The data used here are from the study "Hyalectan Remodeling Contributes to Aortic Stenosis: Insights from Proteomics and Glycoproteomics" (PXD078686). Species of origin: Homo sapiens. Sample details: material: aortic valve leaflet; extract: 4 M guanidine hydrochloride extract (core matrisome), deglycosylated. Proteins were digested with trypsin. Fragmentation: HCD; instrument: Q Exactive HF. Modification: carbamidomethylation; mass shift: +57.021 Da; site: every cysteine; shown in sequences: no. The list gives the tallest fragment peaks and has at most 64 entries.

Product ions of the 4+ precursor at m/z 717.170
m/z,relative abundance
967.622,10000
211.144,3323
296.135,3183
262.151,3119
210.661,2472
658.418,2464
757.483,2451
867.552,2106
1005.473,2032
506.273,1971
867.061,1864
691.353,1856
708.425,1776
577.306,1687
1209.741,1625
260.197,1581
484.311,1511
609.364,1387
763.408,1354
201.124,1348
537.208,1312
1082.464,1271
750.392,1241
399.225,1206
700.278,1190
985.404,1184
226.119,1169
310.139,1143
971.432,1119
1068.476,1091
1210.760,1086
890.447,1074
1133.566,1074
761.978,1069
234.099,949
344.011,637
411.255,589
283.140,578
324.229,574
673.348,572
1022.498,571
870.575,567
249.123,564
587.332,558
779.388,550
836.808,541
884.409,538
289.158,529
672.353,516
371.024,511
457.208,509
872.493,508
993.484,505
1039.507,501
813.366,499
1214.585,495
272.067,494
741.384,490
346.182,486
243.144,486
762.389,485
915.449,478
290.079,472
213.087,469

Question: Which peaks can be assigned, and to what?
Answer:
| m/z | ion |
|---|---|
| 260.20 | y(2) +IK |
| 658.42 | y(6) |
| 757.48 | y(7) +V |
| 870.58 | y(8) +L |
| 967.62 | y(9) +P |
| 484.31 | y(9)^2 |
| 1209.74 | y(12) +GGK |
| 761.98 | y(15)^2 +LSL |
| 867.06 | y(17)^2 +PI |
| 296.14 | b(3) +HGT |
| 506.27 | b(5) +PL |
| 577.31 | b(6) +A |
| 289.16 | b(6)^2 |
| 691.35 | b(7) +N |
| 346.18 | b(7)^2 |
| 762.39 | b(8) +A |
| 890.45 | b(9) +Q |
| 1005.47 | b(10) +D |
| 1133.57 | b(11) +K |
| 672.35 | b(13)^2 +PI |
| 673.35 | b(7)-18 |
| 763.41 | b(15)-18^2 |
| 201.12 | internal LS |
| 211.14 | internal PL |
| 243.14 | internal GGK |
| 324.23 | internal PIL |
| 399.23 | internal VGLE |
| 609.36 | internal PLVGLE |

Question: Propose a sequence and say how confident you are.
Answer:
  HGTPLANAQDKPILSLGGKPLVGLEVIK: 0.99

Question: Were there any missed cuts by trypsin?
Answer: Zero missed sites.